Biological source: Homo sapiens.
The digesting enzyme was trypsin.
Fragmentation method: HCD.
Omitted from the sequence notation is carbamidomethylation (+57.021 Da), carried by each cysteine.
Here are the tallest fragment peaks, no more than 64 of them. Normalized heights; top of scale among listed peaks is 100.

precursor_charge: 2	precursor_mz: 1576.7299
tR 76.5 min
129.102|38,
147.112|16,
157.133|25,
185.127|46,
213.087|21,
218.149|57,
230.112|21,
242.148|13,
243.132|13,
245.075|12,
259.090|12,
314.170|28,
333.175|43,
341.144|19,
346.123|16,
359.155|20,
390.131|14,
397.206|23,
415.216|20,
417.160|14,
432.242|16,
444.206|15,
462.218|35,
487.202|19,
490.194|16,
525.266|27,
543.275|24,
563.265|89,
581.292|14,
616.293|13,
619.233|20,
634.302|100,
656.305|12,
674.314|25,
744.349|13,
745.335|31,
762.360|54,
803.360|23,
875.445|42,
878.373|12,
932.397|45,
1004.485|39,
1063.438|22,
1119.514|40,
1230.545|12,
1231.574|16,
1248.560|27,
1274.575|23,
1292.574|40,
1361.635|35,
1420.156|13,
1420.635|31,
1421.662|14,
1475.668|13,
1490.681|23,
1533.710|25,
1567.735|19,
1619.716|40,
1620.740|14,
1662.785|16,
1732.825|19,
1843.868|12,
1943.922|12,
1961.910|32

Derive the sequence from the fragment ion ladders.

The precursor ion at m/z 1576.7299 carries charge 2+, so its neutral mass is 3151.445 Da.

y ladder (C-terminus first), start = water + proton (19.018):
y1 147.112: +128.094 = K
y2 218.149: +71.037 = A
y3 333.175: +115.026 = D
y4 462.218: +129.043 = E
y5 563.265: +101.047 = T
y6 634.302: +71.037 = A
y7 762.360: +128.058 = Q
y8 875.445: +113.085 = L/I
y9 1004.485: +129.040 = E
y10 1119.514: +115.029 = D
y11 1248.560: +129.046 = E
y12 1361.635: +113.075 = L/I
y13 1490.681: +129.046 = E
y14 1619.716: +129.035 = E
y(n) 1961.910: +342.194 = possibly R + W
The whole peptide (MH+) lies 1190.54 above the last y ion, matching an open gap

b series, reading in from the N-terminus, initial value a proton (1.007):
b2 185.127: +184.120 = possibly A + L/I
b3 314.170: +129.043 = E
b4 415.216: +101.046 = T
b5 543.275: +128.059 = Q
b6 674.314: +131.039 = M
b7 803.360: +129.046 = E
b8 932.397: +129.037 = E
b9 1063.438: +131.041 = M
b11 1292.574: +229.136 = possibly K + T
b12 1420.635: +128.061 = Q
b13 1533.710: +113.075 = L/I

Joining the ladders at b 1063.438 and y 1961.910: 128.11 = K
Joining the ladders at b 1292.574 and y 1961.910: 101.02 = T

Combined: [184.120]ETQMEEMKTQLEELEDELQATEDAK. These steps give only the mass of each gap. L is written for L/I.

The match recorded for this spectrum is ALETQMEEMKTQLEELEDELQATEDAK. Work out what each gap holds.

AL weighs 184.121, for the gap of 184.120.
Calculated mass 3151.442 Da; observed 3151.445 Da.

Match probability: 0.99
Peak identities: 634.302 [y6], 563.265 [y5], 218.149 [y2], 762.360 [y7], 185.127 [b2], 932.397 [b8], 333.175 [y3], 875.445 [y8], 1119.514 [y10], 1292.574 [b11], 1619.716 [y14], 1004.485 [y9], 129.102 [y1-H2O], 1361.635 [y12], 462.218 [y4], 1961.910 [y17], 745.335 [y7-NH3], 1420.635 [b12], 314.170 [b3], 525.266 [b5-H2O], 1248.560 [y11], 674.314 [b6], 157.133 [a2], 1533.710 [b13], 543.275 [b5], 1490.681 [y13], 397.206 [b4-H2O], 803.360 [b7], 1274.575 [b11-H2O], 1063.438 [b9], 230.112 [int(TQ)], 415.216 [b4], 359.155 [int(ETQ)], 487.202 [int(ELED)], 341.144 [int(ETQ-H2O)], 346.123 [int(TED)], 147.112 [y1], 490.194 [int(ETQM)], 444.206 [y4-H2O], 417.160 [int(ATED)], 390.131 [int(MEE)], 616.293 [y6-H2O], 242.148 [int(QL)], 1475.668 [y25-H2O^2], 243.132 [int(LE)], 744.349 [y7-H2O], 245.075 [int(ED)], 1230.545 [y11-H2O], 259.090 [int(EE)], 656.305 [b6-H2O]